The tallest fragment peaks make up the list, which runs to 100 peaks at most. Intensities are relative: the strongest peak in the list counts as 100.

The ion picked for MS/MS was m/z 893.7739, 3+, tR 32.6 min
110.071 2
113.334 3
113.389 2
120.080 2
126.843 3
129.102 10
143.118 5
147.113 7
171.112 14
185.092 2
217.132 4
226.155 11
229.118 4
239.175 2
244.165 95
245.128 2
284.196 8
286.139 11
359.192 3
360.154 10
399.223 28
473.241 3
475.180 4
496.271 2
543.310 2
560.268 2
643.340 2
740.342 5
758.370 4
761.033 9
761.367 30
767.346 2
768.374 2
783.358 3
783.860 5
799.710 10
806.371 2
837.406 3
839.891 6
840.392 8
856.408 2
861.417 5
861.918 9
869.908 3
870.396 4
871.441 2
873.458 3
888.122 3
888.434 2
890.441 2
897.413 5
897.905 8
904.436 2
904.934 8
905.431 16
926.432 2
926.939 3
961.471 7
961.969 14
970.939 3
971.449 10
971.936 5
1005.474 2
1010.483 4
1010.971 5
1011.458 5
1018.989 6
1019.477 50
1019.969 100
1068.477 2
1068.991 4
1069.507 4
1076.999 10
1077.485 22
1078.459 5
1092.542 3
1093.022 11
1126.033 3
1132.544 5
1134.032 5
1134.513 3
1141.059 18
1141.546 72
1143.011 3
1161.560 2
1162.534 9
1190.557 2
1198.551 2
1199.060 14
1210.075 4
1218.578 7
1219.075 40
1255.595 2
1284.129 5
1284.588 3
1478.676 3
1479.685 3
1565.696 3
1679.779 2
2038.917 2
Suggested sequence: LGLDPFDLSGETHRMHAMQLADPK - very high
Modified residues: none; Molecular formula: C116H183N33O36S2; Monoisotopic mass: 2678.2945 Da; Precursor error: +2.0 ppm; Share of listed intensity explained: 50%; Cleavages seen: 15 of 23; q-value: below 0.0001; Protein: Non-specific serine/threonine protein kinase (Amuc_1769, B2UMN1); Protein's organism: Akkermansia muciniphila; Order not fixed by the main ion series: L1-G2, G10-E11, T12-R14, M15-H16, A17-Q19, L20-A21
Explained peaks: y1 at 147.113; y2 at 244.165; y3 at 359.192; y5 at 543.310; y8 at 873.458; y10 at 1141.546; y13^2+ at 768.374; y15^2+ at 861.417; y16^2+ at 904.934; y17^2+ at 961.471; y18^2+ at 1018.989; y20^2+ at 1141.059; y21^2+ at 1198.551; b2 at 171.112; b3 at 284.196; b4 at 399.223; b5 at 496.271; b6 at 643.340; b7 at 758.370; b8 at 871.441; b19^2+ at 1068.991; b22^2+ at 1218.578; y1-H2O at 129.102; y2-H2O at 226.155; y8-NH3 at 856.408; y18-NH3^2+ at 1010.483; y20-NH3^2+ at 1132.544; b14-NH3^2+ at 761.367; b22-NH3^2+ at 1210.075; a2 at 143.118; internal-GLD at 286.139; internal-DPF at 360.154; internal-LDPF at 473.241; internal-DPFD at 475.180; internal-PFDLS at 560.268; H immonium at 110.071; F immonium at 120.080; y15^2+ isotope at 861.918; y16^2+ isotope at 905.431; y17^2+ isotope at 961.969

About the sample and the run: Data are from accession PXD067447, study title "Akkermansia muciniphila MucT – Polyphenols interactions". Taxon: Akkermansia muciniphila ATCC BAA-835. Recorded for this sample: strain: MucT (ATCC BAA-835); material: cells; medium: basal medium; treatment: vehicle control; time: 21 h. The peptides come from proteins digested with trypsin. Instrument and fragmentation method: Orbitrap Exploris 480, HCD.